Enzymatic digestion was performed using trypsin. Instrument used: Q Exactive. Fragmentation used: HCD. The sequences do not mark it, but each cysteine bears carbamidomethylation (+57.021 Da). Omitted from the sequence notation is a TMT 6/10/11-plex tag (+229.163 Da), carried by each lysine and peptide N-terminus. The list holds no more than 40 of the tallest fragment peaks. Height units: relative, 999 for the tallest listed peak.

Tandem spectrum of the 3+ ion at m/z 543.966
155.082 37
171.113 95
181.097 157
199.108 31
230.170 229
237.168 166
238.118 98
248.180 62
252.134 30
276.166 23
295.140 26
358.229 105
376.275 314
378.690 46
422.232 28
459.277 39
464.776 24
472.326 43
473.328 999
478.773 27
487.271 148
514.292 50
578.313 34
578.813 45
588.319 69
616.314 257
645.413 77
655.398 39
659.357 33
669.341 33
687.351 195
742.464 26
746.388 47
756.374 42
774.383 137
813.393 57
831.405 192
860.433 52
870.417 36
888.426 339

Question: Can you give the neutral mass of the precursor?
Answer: In daltons, 1628.876, from (m/z − 1.00728) × 3.

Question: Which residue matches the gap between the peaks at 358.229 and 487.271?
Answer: That is a gap of 129.042, so it matches glutamate (E) (residue mass 129.043).

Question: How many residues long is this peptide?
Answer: 12 residues in total.

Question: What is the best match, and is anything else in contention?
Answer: QEEASGGPTAPK
Probability: 0.99

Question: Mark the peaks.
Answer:
473.33 → y2
888.43 → b7
376.28 → y1
616.31 → b3
230.17 → tag ion
687.35 → b4
831.41 → b6
237.17 → y2++
181.10 → PT-H2O internal
487.27 → b2
774.38 → b5
358.23 → b1
171.11 → PT-CO internal
645.41 → y4
588.32 → a3
813.39 → b6-H2O
860.43 → a7
746.39 → a5
756.37 → b5-H2O
459.28 → a2
155.08 → GP internal
870.42 → b7-H2O
669.34 → b4-H2O
659.36 → a4
199.11 → PT internal
742.46 → y5